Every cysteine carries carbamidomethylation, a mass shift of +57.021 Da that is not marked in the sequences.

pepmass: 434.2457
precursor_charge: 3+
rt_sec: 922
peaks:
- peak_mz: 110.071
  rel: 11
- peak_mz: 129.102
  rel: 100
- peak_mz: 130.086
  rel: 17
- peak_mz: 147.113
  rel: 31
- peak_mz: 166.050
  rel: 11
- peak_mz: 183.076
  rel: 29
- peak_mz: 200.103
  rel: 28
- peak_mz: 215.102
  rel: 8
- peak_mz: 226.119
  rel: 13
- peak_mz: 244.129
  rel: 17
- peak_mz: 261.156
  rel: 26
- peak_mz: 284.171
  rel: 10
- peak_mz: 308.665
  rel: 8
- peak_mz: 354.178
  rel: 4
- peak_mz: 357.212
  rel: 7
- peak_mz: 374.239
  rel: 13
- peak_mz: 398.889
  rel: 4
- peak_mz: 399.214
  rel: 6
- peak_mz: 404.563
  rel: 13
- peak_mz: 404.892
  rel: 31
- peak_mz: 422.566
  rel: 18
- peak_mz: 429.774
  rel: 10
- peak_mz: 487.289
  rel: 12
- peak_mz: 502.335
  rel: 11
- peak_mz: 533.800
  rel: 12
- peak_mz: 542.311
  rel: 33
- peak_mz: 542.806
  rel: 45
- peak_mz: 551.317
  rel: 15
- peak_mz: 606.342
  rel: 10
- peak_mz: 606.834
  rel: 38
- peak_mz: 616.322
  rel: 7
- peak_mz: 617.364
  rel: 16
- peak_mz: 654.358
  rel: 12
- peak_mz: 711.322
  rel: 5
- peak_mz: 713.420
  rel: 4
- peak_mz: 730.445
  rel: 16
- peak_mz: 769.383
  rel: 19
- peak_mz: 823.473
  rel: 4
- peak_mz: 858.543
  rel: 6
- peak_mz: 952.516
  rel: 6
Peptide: AQQDKLDKINK, 99%
Modifications: none
Chemical formula: C55H97N17O19
Precursor error: +0.5 ppm
Cleavages seen: 9 of 10
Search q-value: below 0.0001
Source protein: Structural maintenance of chromosomes protein 4 (SMC4, Q9NTJ3)
Residues: 901-911
Organism: Homo sapiens
Precursor neutral mass: 1299.715 Da
Residues the ladder does not order: A1-Q2
Annotation:
y1-18	129.102
y1-17	130.086
y1	147.113
b2-17	183.076
b2	200.103
y2-17	244.129
y2	261.156
y3-17	357.212
y3	374.239
y7(2+)	429.774
y8(2+)	487.289
y4	502.335
y9-18(2+)	542.311
y9-17(2+)	542.806
y9(2+)	551.317
y10-18(2+)	606.342
y10-17(2+)	606.834
y5	617.364
y6-17	713.420
y6	730.445
y7	858.543

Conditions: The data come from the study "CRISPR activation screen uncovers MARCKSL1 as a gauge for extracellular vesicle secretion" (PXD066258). Species: Homo sapiens. The protease here was trypsin. Fragmentation | HCD.